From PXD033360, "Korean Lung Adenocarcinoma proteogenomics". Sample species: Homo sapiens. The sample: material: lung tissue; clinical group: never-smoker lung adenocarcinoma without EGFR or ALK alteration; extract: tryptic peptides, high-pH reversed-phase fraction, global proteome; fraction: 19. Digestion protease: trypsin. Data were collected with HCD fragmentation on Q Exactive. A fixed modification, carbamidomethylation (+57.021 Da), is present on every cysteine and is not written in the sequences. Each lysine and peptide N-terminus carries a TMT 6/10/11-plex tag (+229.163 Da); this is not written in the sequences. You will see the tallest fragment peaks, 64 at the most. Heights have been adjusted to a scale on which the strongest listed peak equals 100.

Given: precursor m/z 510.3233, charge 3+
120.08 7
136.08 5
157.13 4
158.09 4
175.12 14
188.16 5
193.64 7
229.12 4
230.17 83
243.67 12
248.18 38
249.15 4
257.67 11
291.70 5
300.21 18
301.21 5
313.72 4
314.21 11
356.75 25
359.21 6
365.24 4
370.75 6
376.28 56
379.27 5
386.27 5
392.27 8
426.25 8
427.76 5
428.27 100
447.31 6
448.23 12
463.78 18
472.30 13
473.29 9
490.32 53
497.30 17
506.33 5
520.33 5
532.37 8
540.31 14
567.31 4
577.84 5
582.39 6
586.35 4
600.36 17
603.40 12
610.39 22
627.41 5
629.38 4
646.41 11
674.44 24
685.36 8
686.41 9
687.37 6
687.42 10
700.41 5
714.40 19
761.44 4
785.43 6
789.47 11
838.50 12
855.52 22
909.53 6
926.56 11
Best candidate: RQIIDAINK 0.99
Elemental formula: C62[13C]8H123N17[15N]2O18 | Calculated monoisotopic mass: 1527.9503 Da | Error: -1.4 ppm | Intensity explained: 59% | Bonds covered: 8 of 8 | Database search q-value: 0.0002 | Source protein: Collagen alpha-3(VI) chain (COL6A3, P12111) | Location: 1700-1708 | Order not fixed by the main ion series: none
Fragment assignments: {"428.27": "b5²⁺", "230.17": "whole tag", "376.28": "y1", "490.32": "y2", "674.44": "y4", "855.52": "b5", "610.39": "b3-NH3", "463.78": "b6²⁺", "497.30": "b2-NH3", "838.50": "b5-NH3", "603.40": "y3", "926.56": "b6", "314.21": "b3²⁺", "257.67": "b2²⁺", "789.47": "y5", "473.29": "y2-NH3", "193.64": "b1²⁺", "909.53": "b6-NH3", "370.75": "b4²⁺", "386.27": "b1", "520.33": "b7²⁺", "627.41": "b3", "249.15": "b2-NH3²⁺", "229.12": "internal ID"}